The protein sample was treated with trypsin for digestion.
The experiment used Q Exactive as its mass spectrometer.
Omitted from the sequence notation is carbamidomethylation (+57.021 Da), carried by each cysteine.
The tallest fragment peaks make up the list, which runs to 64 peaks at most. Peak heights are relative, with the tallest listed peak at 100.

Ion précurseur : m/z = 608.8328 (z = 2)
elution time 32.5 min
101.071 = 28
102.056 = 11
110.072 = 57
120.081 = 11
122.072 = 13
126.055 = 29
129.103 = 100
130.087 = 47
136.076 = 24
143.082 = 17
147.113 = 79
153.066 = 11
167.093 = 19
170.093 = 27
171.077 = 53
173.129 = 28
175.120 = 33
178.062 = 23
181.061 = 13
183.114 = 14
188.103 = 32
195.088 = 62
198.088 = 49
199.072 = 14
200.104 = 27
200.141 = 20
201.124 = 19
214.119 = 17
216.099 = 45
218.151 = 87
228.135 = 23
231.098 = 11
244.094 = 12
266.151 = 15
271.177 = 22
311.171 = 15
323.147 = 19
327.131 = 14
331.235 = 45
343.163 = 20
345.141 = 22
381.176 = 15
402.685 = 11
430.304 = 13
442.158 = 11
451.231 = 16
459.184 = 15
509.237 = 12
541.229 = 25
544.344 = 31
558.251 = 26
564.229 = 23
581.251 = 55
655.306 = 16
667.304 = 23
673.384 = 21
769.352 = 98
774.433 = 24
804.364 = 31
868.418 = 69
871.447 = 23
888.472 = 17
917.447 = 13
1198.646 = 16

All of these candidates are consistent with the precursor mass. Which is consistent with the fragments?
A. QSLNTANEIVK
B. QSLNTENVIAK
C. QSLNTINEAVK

Pick B, QSLNTENVIAK. For the b and y ions, the match counts are 5 for A, 9 for B and 5 for C.

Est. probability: 99%
Peaks accounted for:
  101.071 a1
  102.056 E immonium
  129.103 y1-H2O
  130.087 y1-NH3
  147.113 y1
  188.103 a2
  198.088 b2-H2O
  199.072 b2-NH3
  200.141 y2-H2O
  201.124 y2-NH3
  214.119 int(NV)
  216.099 b2
  218.151 y2
  228.135 int(LN)
  231.098 int(TE)
  244.094 int(EN)
  311.171 b3-H2O
  327.131 int(NTE-H2O)
  331.235 y3
  343.163 int(ENV)
  345.141 int(NTE)
  430.304 y4
  459.184 int(NTEN)
  544.344 y5
  655.306 b6-H2O
  673.384 y6
  769.352 b7-H2O
  774.433 y7
  868.418 b8-H2O
  871.447 y8-NH3
  888.472 y8